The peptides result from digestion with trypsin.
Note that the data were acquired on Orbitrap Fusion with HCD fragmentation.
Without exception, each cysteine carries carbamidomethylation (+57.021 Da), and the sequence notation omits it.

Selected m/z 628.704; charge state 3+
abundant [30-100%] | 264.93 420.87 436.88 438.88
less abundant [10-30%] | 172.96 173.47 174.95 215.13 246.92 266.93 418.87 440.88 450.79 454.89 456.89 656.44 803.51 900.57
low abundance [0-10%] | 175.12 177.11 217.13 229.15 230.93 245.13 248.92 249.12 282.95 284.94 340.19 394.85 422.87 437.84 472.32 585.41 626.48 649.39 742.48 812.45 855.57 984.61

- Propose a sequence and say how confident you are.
  IPEIPVYATPFALALIR, probability 0.99

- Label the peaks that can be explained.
  175.12 -> y1, 340.19 -> b3, 450.79 -> y8++, 472.32 -> y4, 585.41 -> y5, 649.39 -> b6, 656.44 -> y6, 803.51 -> y7, 812.45 -> b7, 900.57 -> y8

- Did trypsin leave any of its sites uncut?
  It has none.

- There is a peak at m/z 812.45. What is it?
  The ion at m/z 812.45 is b7, corresponding to the first 7 residues (IPEIPVY), charge 1+.